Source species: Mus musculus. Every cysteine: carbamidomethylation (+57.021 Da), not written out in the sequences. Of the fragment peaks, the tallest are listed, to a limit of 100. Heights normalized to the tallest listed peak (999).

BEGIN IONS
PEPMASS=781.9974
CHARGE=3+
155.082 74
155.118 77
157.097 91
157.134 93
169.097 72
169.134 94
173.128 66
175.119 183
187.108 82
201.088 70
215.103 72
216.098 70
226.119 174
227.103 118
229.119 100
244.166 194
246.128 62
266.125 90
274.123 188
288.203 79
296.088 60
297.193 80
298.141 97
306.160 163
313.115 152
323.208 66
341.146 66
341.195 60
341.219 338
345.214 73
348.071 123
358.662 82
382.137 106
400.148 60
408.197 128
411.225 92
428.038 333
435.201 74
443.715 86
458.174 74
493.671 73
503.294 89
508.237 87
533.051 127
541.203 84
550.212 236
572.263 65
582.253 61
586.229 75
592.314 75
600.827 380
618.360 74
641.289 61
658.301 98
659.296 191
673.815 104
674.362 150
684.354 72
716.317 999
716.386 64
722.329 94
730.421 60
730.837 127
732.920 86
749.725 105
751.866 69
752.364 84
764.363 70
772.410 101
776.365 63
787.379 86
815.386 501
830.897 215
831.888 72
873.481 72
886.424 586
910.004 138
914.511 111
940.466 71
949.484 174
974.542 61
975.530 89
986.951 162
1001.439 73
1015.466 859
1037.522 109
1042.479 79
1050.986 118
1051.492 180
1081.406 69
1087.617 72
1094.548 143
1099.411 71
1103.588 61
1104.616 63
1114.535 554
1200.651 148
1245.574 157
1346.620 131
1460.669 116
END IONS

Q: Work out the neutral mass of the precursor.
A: (m/z − 1.00728) × 3 = 2342.970 Da.

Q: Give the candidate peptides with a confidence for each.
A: LCS(ph)DQSLNTMVEAVGSHEMR 0.98

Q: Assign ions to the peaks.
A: 157.097 is internal VG | 175.119 is y_1 | 201.088 is internal EA | 216.098 is internal QS | 229.119 is internal VE | 246.128 is a_2 | 274.123 is b_2 | 306.160 is y_2 | 358.662 is y_6^2 | 408.197 is y_7^2 | 435.201 is y_3 | 443.715 is y_8^2 | 458.174 is b_4-H3PO4 | 508.237 is y_9^2 | 572.263 is y_4 | 586.229 is b_5-H3PO4 | 641.289 is y_5-H2O | 659.296 is y_5 | 673.815 is y_12^2 | 716.317 is y_6 | 722.329 is y_13-NH3^2 | 730.837 is y_13^2 | 787.379 is y_14^2 | 815.386 is y_7 | 830.897 is y_15^2 | 886.424 is y_8 | 986.951 is y_18-H3PO4^2 | 1001.439 is b_9-H3PO4 | 1015.466 is y_9 | 1081.406 is b_9-H2O | 1099.411 is b_9 | 1114.535 is y_10 | 1245.574 is y_11 | 1346.620 is y_12 | 1460.669 is y_13

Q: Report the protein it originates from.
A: Perilipin-4 (Plin4, O88492), residues 1279 to 1298.